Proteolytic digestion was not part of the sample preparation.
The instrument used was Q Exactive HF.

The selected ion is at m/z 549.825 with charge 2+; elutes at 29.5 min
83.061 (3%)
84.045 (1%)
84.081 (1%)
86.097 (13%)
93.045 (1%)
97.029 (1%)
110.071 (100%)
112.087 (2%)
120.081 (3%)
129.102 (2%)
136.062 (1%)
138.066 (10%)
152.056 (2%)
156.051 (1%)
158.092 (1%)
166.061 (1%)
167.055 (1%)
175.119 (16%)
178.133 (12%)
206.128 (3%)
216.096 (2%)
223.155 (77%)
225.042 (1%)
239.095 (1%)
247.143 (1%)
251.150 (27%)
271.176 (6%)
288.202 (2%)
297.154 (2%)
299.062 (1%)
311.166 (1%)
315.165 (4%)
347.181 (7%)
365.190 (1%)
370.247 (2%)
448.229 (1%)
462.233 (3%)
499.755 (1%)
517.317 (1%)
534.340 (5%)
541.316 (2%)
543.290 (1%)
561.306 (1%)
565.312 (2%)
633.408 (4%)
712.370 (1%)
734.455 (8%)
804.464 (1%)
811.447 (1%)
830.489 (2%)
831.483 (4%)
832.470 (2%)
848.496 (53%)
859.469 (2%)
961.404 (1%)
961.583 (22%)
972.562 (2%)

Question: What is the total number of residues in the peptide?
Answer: A total of 9 residues.

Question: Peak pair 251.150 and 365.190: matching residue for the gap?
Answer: The step is 114.040; asparagine (N) has residue mass 114.043 and matches it.

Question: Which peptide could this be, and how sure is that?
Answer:
1) HINTVFVLR (0.99)

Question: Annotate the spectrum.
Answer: 110.071 -> imm. H, 223.155 -> a2, 848.496 -> y7, 251.150 -> b2, 961.583 -> y8, 175.119 -> y1, 86.097 -> imm. L/I, 734.455 -> y6, 347.181 -> b3-H2O, 271.176 -> y2-NH3, 534.340 -> y4, 831.483 -> y7-NH3, 315.165 -> int NTV, 633.408 -> y5, 462.233 -> int NTVF, 120.081 -> imm. F, 288.202 -> y2, 112.087 -> imm. R-NH3, 830.489 -> y7-H2O, 297.154 -> int NTV-H2O, 216.096 -> int NT, 541.316 -> precursor-NH3 2+, 370.247 -> y3-NH3, 565.312 -> b5, 448.229 -> b4-H2O, 811.447 -> b7, 247.143 -> int VF, 158.092 -> y1-NH3, 517.317 -> y4-NH3, 365.190 -> b3, 712.370 -> b6

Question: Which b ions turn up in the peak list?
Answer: b2, b3, b5, b6 and b7.